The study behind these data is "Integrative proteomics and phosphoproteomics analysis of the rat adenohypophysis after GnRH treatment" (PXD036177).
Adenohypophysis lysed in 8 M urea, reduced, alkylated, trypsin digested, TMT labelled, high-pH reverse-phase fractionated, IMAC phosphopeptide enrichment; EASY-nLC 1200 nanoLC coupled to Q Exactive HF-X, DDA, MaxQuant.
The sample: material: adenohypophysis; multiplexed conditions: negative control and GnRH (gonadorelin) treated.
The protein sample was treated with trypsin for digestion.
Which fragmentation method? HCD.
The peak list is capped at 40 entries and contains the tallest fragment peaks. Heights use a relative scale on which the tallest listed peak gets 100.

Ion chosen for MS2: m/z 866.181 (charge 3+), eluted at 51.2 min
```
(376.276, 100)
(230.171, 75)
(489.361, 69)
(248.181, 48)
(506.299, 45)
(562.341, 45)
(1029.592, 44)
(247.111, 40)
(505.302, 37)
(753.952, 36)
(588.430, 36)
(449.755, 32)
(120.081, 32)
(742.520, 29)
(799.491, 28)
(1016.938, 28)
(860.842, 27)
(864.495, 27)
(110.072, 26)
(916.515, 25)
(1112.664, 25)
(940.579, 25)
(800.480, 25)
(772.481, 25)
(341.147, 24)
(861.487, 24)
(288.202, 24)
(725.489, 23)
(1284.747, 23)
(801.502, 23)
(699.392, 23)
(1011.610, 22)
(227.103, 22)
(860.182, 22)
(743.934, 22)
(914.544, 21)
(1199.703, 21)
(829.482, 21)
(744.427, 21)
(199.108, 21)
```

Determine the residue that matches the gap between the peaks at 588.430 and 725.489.
It works out to 137.059, which fits histidine (H) (residue mass 137.059).

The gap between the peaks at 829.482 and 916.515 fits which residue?
Gap: 87.033 | Match: serine (S) | Residue mass: 87.032

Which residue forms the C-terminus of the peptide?
Lysine [K].

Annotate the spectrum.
[(376.276, "y1"), (489.361, "y2"), (588.430, "y3"), (725.489, "y4"), (940.579, "y6"), (1011.610, "y7"), (1112.664, "y8"), (1284.747, "y10"), (505.302, "b2"), (829.482, "b5"), (916.515, "b6"), (1029.592, "b7"), (1199.703, "b9"), (860.182, "prec-H2O 3+"), (110.072, "immonium H"), (120.081, "immonium F"), (230.171, "whole tag")]

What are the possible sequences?
[+229.1629]-QFPNISLIGLTATATNHVLK[+229.1629]
ID confidence: 99%

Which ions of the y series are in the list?
y1, y2, y3, y4, y6, y7, y8 and y10.